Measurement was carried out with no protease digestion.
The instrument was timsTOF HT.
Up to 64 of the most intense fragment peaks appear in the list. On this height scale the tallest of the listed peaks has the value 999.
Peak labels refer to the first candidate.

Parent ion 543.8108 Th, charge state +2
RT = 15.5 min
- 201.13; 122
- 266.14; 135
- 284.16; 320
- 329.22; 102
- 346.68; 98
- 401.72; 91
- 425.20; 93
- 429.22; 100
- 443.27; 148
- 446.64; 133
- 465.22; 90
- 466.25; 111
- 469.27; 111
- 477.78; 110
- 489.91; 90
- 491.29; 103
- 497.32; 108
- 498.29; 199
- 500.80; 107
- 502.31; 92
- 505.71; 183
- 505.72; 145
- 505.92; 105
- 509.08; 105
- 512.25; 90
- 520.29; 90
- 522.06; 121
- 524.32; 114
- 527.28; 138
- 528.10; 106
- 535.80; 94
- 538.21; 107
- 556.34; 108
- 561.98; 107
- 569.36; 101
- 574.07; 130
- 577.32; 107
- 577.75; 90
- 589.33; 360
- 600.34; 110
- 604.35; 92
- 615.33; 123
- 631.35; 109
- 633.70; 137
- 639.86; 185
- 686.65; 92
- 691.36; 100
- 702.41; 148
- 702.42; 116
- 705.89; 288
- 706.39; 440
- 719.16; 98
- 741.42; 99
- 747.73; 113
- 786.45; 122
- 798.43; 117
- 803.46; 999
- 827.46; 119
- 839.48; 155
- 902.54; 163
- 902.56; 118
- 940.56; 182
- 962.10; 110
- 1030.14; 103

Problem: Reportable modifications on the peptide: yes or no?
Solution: No, none to report.

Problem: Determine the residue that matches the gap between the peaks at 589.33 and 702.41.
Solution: The difference is 113.08, which corresponds to leucine or isoleucine (L/I), residue mass 113.08.

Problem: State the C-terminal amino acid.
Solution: The residue is glutamine (Q).

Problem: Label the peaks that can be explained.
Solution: y4 502.31 | y5 589.33 | y6 702.41 | y7 803.46 | y8 902.54 | b3 284.16 | b5 498.29 | b8 827.46 | b9 940.56 | y9-H2O^2 491.29 | int. LSK 329.22

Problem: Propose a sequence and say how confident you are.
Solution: SPVTLSKNIQ (prob. 99%)

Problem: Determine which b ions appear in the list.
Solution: b3, b5, b8 and b9.

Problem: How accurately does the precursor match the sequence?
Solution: The theoretical m/z is 543.8113, which gives an error of -0.9 ppm.